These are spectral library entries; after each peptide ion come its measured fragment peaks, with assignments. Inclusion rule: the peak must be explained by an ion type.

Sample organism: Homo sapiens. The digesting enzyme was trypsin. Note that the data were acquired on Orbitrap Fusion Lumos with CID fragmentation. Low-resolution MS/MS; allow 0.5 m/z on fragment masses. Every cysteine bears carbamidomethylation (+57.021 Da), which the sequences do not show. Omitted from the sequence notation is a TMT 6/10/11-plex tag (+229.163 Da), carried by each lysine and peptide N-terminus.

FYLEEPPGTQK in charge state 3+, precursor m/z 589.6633
376.29	8	y1
380.31	4	y5 2+
419.86	51	y6-H2O 2+
428.79	100	y6 2+
456.30	4	b5 2+
493.35	3	y7 2+
504.52	14	y2 or b6 2+
632.42	10	b9 2+
653.45	2	b3
741.46	5	y5-H2O
759.45	6	y5
760.47	1	y5 isotope
782.46	6	b4
911.51	67	b5
912.44	13	b5 isotope
1008.55	2	b6
Estimated confidence: 0.99

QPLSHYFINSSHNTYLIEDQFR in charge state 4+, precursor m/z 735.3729
396.87	28	b5 2+
450.27	15	y3
478.41	42	b6 2+
565.26	16	y4
585.86	55	b13 3+
608.36	14	b8 2+
619.63	100	b14 3+
655.43	17	b4
673.95	56	b15 3+
694.34	57	y5
695.34	19	y5 isotope
711.63	43	b16 3+
792.40	21	b5
807.38	56	y6
808.35	26	y6 isotope
862.70	15	y14 2+
919.25	31	y15 2+
920.30	63	y7
921.50	23	y7 isotope
928.75	23	b14 2+
992.36	13	y16 2+
1009.90	12	b15 2+
1066.80	43	b16 2+
1074.32	30	y17 2+
1083.51	21	y8
1184.49	13	y9
Estimated confidence: 0.99

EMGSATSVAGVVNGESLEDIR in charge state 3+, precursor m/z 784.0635
288.20	9	y2
403.18	18	y3
514.34	7	y4-H2O
532.35	51	y4
561.04	67	b10 2+
610.51	100	b11 2+
616.00	10	y11 2+
645.22	13	y5
660.12	62	b12 2+
705.30	10	b5
732.41	22	y6
745.61	32	b14 2+
810.35	11	b15 2+
861.31	12	y7
875.34	7	b7-H2O
918.41	20	y8
992.50	18	b8
993.38	13	b8 isotope
1032.51	34	y9
1033.48	25	y9 isotope
1063.54	13	b9
1064.49	10	b9 isotope
1079.67	10	b20-H2O 2+
1089.01	37	b20 2+
1114.48	9	y10-NH3
1115.53	8	y10-NH3 isotope
1120.52	8	b10
1131.52	22	y10
1219.60	16	b11
1318.61	10	b12
Estimated confidence: 0.99

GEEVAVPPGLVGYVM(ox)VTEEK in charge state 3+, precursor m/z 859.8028
376.31	13	y1
505.33	15	y2
506.24	4	y2 isotope
634.40	10	y3
644.27	4	b4
650.94	5	y9 2+
668.07	4	b12 2+
735.44	17	y4
736.45	7	y4 isotope
814.45	100	b6
815.45	49	b6 isotope
834.46	6	y5
882.33	9	y14 2+
981.51	12	y6
982.49	5	y6 isotope
1080.60	4	y7
1277.73	5	b11
1278.68	5	b11 isotope
1300.64	4	y9
Estimated confidence: 0.99

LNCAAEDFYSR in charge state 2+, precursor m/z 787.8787
315.25	4	a1
343.25	6	b1
425.26	2	y3
457.28	5	b2
554.24	2	y4-H2O
555.18	3	y4-NH3
572.33	86	y4
589.31	3	a3
617.36	6	b3
687.30	16	y5
688.35	10	b4
742.34	7	b5-NH3
759.39	9	b5
779.18	26	precursor-H2O 2+
816.41	4	y6
860.44	2	a6
887.43	7	y7
888.45	18	b6
958.43	8	y8
986.47	3	b7-NH3
1003.48	100	b7
1118.47	7	y9
1150.52	14	b8
1215.46	3	y10-NH3
1232.50	22	y10
1233.45	2	y10 isotope
1313.56	8	b9
1382.60	2	b10-H2O
1400.59	6	b10
Estimated confidence: 0.99